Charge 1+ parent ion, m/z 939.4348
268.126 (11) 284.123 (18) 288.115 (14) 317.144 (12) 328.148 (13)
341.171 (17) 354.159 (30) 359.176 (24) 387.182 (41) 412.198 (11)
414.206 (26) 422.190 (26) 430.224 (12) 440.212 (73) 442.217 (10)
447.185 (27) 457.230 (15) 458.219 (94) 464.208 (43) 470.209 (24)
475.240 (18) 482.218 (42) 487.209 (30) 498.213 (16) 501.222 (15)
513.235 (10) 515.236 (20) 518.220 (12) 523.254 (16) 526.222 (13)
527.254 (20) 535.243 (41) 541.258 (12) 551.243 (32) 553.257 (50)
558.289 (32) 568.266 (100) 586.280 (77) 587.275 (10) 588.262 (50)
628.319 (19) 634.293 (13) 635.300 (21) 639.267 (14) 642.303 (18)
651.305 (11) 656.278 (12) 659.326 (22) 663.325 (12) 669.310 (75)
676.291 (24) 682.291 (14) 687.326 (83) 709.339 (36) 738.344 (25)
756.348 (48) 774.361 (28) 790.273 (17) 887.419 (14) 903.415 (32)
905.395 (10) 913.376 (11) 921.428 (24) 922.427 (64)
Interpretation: TEGVAQTSF
Assignment confidence: favoured
Lower-ranked matches: EKEAQTSF - outside chance
The evidence is split between these peptides.
Neutral mass: 938.428 Da
Fragment annotation (best match): b3 at 288.115, internal QTS at 317.144, y3 at 354.159, b4 at 387.182, a5 at 430.224, b5-H2O at 440.212, b5 at 458.219, y4-H2O at 464.208, y4 at 482.218, y5-H2O at 535.243, y5 at 553.257, a6 at 558.289, b6-H2O at 568.266, b6 at 586.280, b6 isotope at 587.275, y6-H2O at 634.293, y6-NH3 at 635.300, a7 at 659.326, b7-H2O at 669.310, b7 at 687.326, y7 at 709.339, b8-H2O at 756.348, b8 at 774.361, precursor-H2O at 921.428, precursor-NH3 at 922.427

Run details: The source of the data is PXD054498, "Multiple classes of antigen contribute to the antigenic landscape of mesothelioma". Taxon: Homo sapiens. Recorded for this sample: material: pleural effusion cells; clinical group: epithelioid malignant pleural mesothelioma; extract: HLA class I peptides (W6/32 immunoprecipitation). The peptides under study were measured in the absence of a protease digestion step. MS instrument: Bruker Daltonics timsTOF series.